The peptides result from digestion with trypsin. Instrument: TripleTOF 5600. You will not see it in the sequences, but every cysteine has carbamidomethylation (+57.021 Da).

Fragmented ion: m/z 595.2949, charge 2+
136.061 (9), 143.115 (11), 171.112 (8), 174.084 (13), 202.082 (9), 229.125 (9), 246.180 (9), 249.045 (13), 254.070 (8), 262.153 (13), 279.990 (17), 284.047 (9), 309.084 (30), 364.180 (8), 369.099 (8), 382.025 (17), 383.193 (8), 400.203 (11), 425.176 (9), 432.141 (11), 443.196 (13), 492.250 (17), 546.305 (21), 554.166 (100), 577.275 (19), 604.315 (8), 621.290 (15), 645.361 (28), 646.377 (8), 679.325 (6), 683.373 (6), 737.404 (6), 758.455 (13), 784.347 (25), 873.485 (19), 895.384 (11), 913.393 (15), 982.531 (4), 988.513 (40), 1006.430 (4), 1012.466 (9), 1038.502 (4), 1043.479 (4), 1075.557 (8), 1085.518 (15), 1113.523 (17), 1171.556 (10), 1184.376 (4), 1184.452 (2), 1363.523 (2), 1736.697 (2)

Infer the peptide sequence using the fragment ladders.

Precursor m/z 595.2949 at 2+ works out to 1188.575 Da neutral mass.

y series, reading in from the C-terminus, initial value water plus a proton (19.018):
y2 246.180: +227.162 = tentatively K + V, order unknown
y4 546.305: +300.125 = tentatively H + Y, or N + W, order unknown
y6 758.455: +212.150 = tentatively L/I + V, order unknown
y7 873.485: +115.030 = D
y8 988.513: +115.028 = D
y9 1075.557: +87.044 = S
End of the y ladder to MH+: 114.03 = N

Take a proton (1.007) as the start and read the b series from the N-terminus:
b2 202.082: +201.075 = tentatively N + S, order unknown
b4 432.141: +230.059 = possibly D + D
b 1043.479: +611.338 = unidentified residues
Delta mass, final b ion to full peptide (MH+ minus water): 128.09 = K

b 1043.479 plus y 246.180 differs from the neutral mass plus two protons by 99.07 = V

That gives NSDD<gap 212.150><gap 300.125>VK; these steps do not settle the rest.

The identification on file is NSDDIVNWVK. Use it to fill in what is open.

Gap 212.150 -> IV (212.152)
Gap 300.125 -> NW (300.122)
The peptide's calculated mass is 1188.578 Da.

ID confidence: 0.99
Annotation: y8 = 988.513; y4 = 546.305; y7 = 873.485; y6 = 758.455; a2 = 174.084; b4 = 432.141; b2 = 202.082; y2 = 246.180; y9 = 1075.557; b9 = 1043.479